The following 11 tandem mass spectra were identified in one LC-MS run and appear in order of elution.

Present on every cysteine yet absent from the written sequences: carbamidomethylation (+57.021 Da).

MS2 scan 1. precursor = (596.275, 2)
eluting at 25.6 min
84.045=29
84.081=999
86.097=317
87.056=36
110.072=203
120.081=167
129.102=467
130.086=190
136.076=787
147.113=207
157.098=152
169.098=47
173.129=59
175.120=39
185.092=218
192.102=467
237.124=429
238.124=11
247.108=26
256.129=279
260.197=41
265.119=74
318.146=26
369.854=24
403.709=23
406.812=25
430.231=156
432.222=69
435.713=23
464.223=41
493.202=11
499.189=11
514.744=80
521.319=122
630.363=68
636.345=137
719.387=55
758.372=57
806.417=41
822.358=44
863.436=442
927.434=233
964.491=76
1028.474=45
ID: YTGSM(+15.99)DAFRK, probability 0.99
Peak identities:
m/z 147.113: y(1) +K
m/z 521.319: y(4) +AFR
m/z 636.345: y(5) +D
m/z 435.713: y(7)^2 +SM(+15.99)
m/z 927.434: y(8) +G
m/z 464.223: y(8)^2
m/z 1028.474: y(9) +T
m/z 514.744: y(9)^2
m/z 265.119: b(2) +YT
m/z 129.102: y(1)-H2O
m/z 130.086: y(1)-NH3
m/z 719.387: y(6)-CH4SO
m/z 806.417: y(7)-CH4SO
m/z 403.709: y(7)-CH4SO^2
m/z 863.436: y(8)-CH4SO
m/z 432.222: y(8)-CH4SO^2
m/z 964.491: y(9)-CH4SO
m/z 247.108: b(2)-H2O
m/z 237.124: a(2)
m/z 84.081: Imm-K-NH3
m/z 120.081: Imm-F
m/z 136.076: Imm-Y
m/z 238.124: a(2) iso1

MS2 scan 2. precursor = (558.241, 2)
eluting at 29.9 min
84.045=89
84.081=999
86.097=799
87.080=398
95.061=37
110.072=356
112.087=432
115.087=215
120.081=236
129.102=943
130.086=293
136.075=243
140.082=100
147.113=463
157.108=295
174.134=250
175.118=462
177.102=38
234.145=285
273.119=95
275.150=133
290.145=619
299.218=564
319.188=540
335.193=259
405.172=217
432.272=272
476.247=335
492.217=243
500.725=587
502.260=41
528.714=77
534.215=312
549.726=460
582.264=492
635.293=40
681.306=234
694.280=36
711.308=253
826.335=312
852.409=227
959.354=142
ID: RYFDEDRD, probability 0.90
Peak identities:
m/z 290.145: y(2) +RD
m/z 405.172: y(3) +D
m/z 534.215: y(4) +E
m/z 582.264: b(4)
m/z 711.308: b(5) +E
m/z 826.335: b(6) +D
m/z 273.119: y(2)-NH3
m/z 694.280: b(5)-NH3
m/z 549.726: precursor-NH3^2
m/z 84.045: Imm-E-H2O
m/z 112.087: Imm-R-NH3
m/z 120.081: Imm-F
m/z 136.075: Imm-Y

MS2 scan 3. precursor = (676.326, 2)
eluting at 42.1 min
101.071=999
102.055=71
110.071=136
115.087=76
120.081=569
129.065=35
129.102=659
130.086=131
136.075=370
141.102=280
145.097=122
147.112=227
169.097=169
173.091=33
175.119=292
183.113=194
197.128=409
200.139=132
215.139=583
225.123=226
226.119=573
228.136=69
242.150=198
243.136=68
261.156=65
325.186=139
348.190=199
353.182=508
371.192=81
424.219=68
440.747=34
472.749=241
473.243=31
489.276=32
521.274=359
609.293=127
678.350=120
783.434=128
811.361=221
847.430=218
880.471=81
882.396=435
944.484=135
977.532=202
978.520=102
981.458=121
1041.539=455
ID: ELQVASDNFSNK, probability 0.99
Peak identities:
m/z 147.112: y(1) +K
m/z 261.156: y(2) +N
m/z 348.190: y(3) +S
m/z 609.293: y(5) +NF
m/z 811.361: y(7) +SD
m/z 882.396: y(8) +A
m/z 981.458: y(9) +V
m/z 243.136: b(2) +EL
m/z 371.192: b(3) +Q
m/z 129.102: y(1)-H2O
m/z 130.086: y(1)-NH3
m/z 225.123: b(2)-H2O
m/z 353.182: b(3)-H2O
m/z 102.055: a(1)
m/z 215.139: a(2)
m/z 101.071: Imm-Q
m/z 120.081: Imm-F

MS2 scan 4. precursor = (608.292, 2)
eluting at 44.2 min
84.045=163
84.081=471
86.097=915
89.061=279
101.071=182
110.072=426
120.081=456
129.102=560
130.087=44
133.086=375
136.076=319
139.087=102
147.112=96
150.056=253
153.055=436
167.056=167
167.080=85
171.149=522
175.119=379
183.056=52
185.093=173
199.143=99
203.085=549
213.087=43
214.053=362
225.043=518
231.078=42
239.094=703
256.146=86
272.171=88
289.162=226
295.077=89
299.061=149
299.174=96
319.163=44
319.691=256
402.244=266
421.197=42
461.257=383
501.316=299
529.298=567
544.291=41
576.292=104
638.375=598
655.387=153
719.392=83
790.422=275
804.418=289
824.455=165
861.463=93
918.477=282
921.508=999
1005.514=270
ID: M(+15.99)M(+15.99)PWHVLGGR, probability 0.99
Peak identities:
m/z 175.119: y(1) +R
m/z 289.162: y(3) +GG
m/z 402.244: y(4) +L
m/z 501.316: y(5) +V
m/z 638.375: y(6) +H
m/z 319.691: y(6)^2
m/z 824.455: y(7) +W
m/z 921.508: y(8) +P
m/z 461.257: y(8)^2
m/z 295.077: b(2) +M(+15.99)M(+15.99)
m/z 231.078: b(2)-CH4SO
m/z 576.292: precursor-CH4SO^2
m/z 421.197: int PWH
m/z 86.097: Imm-L/I
m/z 110.072: Imm-H

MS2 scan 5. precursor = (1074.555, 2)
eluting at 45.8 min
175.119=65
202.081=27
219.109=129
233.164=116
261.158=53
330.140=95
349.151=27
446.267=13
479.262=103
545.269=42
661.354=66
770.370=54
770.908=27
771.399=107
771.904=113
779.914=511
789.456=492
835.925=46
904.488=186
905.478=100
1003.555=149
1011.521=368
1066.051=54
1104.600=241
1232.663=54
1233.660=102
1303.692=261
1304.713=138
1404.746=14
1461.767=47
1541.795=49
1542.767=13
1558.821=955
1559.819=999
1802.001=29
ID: FLSGGQPGTAQTVDKNTSLAR, probability 0.99
Peak identities:
m/z 175.119: y(1) +R
m/z 446.267: y(4) +SLA
m/z 661.354: y(6) +NT
m/z 789.456: y(7) +K
m/z 904.488: y(8) +D
m/z 1003.555: y(9) +V
m/z 1104.600: y(10) +T
m/z 1232.663: y(11) +Q
m/z 1303.692: y(12) +A
m/z 1404.746: y(13) +T
m/z 1461.767: y(14) +G
m/z 1558.821: y(15) +P
m/z 779.914: y(15)^2
m/z 261.158: b(2) +FL
m/z 1541.795: y(15)-NH3
m/z 770.908: y(15)-H2O^2
m/z 771.399: y(15)-NH3^2
m/z 233.164: a(2)
m/z 1066.051: precursor-NH3^2
m/z 202.081: int SGG
m/z 330.140: int SGGQ
m/z 771.904: y(15)-NH3^2 iso1
m/z 1559.819: y(15) iso1

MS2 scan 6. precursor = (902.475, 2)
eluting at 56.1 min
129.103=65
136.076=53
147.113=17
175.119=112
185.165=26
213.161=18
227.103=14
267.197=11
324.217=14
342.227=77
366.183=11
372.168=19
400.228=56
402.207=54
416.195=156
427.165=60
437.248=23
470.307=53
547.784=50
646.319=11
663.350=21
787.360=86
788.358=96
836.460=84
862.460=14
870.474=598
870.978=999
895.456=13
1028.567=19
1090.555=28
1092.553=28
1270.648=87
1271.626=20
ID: VLTRPM(+15.99)ADQLPEVYR, probability 0.90
Peak identities:
m/z 175.119: y(1) +R
m/z 437.248: y(3) +VY
m/z 663.350: y(5) +PE
m/z 1090.555: y(9)
m/z 213.161: b(2) +VL
m/z 470.307: b(4) +TR
m/z 646.319: y(5)-NH3
m/z 1270.648: y(11)-CH4SO
m/z 836.460: b(8)-CH4SO
m/z 185.165: a(2)
m/z 870.474: precursor-CH4SO^2
m/z 136.076: Imm-Y
m/z 870.978: precursor-CH4SO^2 iso1

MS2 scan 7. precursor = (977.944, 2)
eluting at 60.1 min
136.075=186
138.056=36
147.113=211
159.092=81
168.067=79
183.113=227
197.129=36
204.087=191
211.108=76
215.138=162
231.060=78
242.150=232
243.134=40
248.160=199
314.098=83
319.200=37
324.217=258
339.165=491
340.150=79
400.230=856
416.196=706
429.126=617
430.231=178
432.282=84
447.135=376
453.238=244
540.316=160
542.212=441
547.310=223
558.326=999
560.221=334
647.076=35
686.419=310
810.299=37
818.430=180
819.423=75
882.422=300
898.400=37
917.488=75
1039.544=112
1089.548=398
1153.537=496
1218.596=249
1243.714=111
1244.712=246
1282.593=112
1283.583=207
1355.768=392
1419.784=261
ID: IDDDTLEGDVSTM(+15.99)DLATK, probability 0.99
Peak identities:
m/z 147.113: y(1) +K
m/z 248.160: y(2) +T
m/z 319.200: y(3) +A
m/z 432.282: y(4) +L
m/z 547.310: y(5) +D
m/z 882.422: y(8) +STM(+15.99)
m/z 1153.537: y(11) +GDV
m/z 1282.593: y(12) +E
m/z 560.221: b(5)
m/z 818.430: y(8)-CH4SO
m/z 1089.548: y(11)-CH4SO
m/z 1218.596: y(12)-CH4SO
m/z 211.108: b(2)-H2O
m/z 542.212: b(5)-H2O
m/z 447.135: int DDDT

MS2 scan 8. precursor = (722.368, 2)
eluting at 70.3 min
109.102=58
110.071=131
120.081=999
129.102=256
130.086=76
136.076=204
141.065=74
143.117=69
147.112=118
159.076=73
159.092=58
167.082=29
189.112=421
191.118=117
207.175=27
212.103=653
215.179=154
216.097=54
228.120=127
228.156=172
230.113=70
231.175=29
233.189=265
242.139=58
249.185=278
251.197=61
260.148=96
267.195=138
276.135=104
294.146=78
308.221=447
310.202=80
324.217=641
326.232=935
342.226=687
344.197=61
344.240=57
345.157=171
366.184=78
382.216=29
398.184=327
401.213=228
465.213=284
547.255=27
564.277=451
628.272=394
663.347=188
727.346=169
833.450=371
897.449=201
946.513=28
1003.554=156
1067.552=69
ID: ASAFGLGLVYGNM(+15.99)K, probability 0.99
Peak identities:
m/z 147.112: y(1) +K
m/z 294.146: y(2) +M(+15.99)
m/z 465.213: y(4) +GN
m/z 628.272: y(5) +Y
m/z 727.346: y(6) +V
m/z 897.449: y(8) +GL
m/z 1067.552: y(10) +GL
m/z 159.076: b(2) +AS
m/z 230.113: b(3) +A
m/z 129.102: y(1)-H2O
m/z 130.086: y(1)-NH3
m/z 276.135: y(2)-H2O
m/z 401.213: y(4)-CH4SO
m/z 564.277: y(5)-CH4SO
m/z 663.347: y(6)-CH4SO
m/z 833.450: y(8)-CH4SO
m/z 1003.554: y(10)-CH4SO
m/z 141.065: b(2)-H2O
m/z 212.103: b(3)-H2O
m/z 120.081: Imm-F
m/z 136.076: Imm-Y

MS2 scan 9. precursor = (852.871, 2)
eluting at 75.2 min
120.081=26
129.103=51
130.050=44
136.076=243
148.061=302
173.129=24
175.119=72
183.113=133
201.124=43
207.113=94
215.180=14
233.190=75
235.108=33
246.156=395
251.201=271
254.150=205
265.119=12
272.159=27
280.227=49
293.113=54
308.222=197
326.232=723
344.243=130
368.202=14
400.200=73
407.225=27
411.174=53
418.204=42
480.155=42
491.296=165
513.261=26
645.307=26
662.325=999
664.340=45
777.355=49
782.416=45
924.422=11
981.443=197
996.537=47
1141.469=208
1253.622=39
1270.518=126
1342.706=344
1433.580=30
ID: LSAYECGFDPFGDAR, probability 0.99
Peak identities:
m/z 175.119: y(1) +R
m/z 246.156: y(2) +A
m/z 418.204: y(4) +GD
m/z 662.325: y(6) +PF
m/z 777.355: y(7) +D
m/z 924.422: y(8) +F
m/z 981.443: y(9) +G
m/z 1141.469: y(10) +C
m/z 1270.518: y(11) +E
m/z 1433.580: y(12) +Y
m/z 201.124: b(2) +LS
m/z 272.159: b(3) +A
m/z 645.307: y(6)-NH3
m/z 183.113: b(2)-H2O
m/z 254.150: b(3)-H2O
m/z 173.129: a(2)
m/z 207.113: int AY-CO
m/z 235.108: int AY
m/z 265.119: int YE-CO
m/z 293.113: int YE
m/z 480.155: int CGFD
m/z 120.081: Imm-F
m/z 136.076: Imm-Y

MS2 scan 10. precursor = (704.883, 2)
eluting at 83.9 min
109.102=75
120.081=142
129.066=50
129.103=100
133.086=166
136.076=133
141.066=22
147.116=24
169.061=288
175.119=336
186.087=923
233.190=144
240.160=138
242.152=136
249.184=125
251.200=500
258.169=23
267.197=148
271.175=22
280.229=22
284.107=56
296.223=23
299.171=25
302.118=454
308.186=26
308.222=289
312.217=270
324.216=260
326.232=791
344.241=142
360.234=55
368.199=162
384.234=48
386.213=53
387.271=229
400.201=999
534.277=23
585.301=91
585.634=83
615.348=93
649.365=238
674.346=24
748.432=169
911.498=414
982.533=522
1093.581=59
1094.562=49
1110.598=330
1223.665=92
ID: GQIQAYVFDVIR, probability 0.99
Peak identities:
m/z 175.119: y(1) +R
m/z 387.271: y(3) +VI
m/z 649.365: y(5) +FD
m/z 748.432: y(6) +V
m/z 911.498: y(7) +Y
m/z 982.533: y(8) +A
m/z 1110.598: y(9) +Q
m/z 186.087: b(2) +GQ
m/z 299.171: b(3) +I
m/z 169.061: b(2)-NH3
m/z 271.175: a(3)
m/z 242.152: int QI
m/z 120.081: Imm-F
m/z 136.076: Imm-Y

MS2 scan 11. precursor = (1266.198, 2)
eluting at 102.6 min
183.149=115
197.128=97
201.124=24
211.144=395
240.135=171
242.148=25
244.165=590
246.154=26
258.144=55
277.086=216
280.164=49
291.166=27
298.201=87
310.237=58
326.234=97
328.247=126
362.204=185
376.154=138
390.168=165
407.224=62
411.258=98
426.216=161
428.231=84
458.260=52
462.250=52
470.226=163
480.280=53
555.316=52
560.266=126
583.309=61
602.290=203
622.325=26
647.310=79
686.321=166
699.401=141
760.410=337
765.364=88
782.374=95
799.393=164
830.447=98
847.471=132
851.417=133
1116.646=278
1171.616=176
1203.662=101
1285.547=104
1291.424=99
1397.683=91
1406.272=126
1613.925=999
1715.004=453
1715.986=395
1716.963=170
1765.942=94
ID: GTVM(+15.99)ELGITPIVTSGLVMQLLAGSK, probability 0.90
Peak identities:
m/z 291.166: y(3) +GSK
m/z 362.204: y(4) +A
m/z 847.471: y(8)
m/z 1116.646: y(11) +GLV
m/z 1203.662: y(12) +S
m/z 1613.925: y(16)
m/z 1715.004: y(17) +T
m/z 258.144: b(3) +GTV
m/z 647.310: b(6) +M(+15.99)EL
m/z 458.260: y(5)-NH3
m/z 699.401: y(7)-NH3
m/z 830.447: y(8)-NH3
m/z 240.135: b(3)-H2O
m/z 470.226: b(5)-CH4SO
m/z 583.309: b(6)-CH4SO
m/z 686.321: b(7)-H2O
m/z 799.393: b(8)-H2O
m/z 242.148: int LAG
m/z 376.154: int VM(+15.99)E
m/z 390.168: int M(+15.99)EL
m/z 411.258: int TPIV
m/z 555.316: int PIVTSG

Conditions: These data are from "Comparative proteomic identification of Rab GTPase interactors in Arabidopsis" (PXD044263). Sample from Arabidopsis thaliana. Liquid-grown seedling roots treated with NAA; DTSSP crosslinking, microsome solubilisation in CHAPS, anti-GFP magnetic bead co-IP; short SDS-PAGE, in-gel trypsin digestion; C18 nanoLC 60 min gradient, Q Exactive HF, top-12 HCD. Sample details: strain: Col-0; material: roots; treatment: naphthyl acetic acid; dose: 5 µM; time: 3 days after treatment (17 days growth); medium: 0.3x Murashige and Skoog, 1% sucrose, liquid; extract: anti-GFP co-immunoprecipitation of crosslinked microsomes. Enzyme used for proteolysis: trypsin.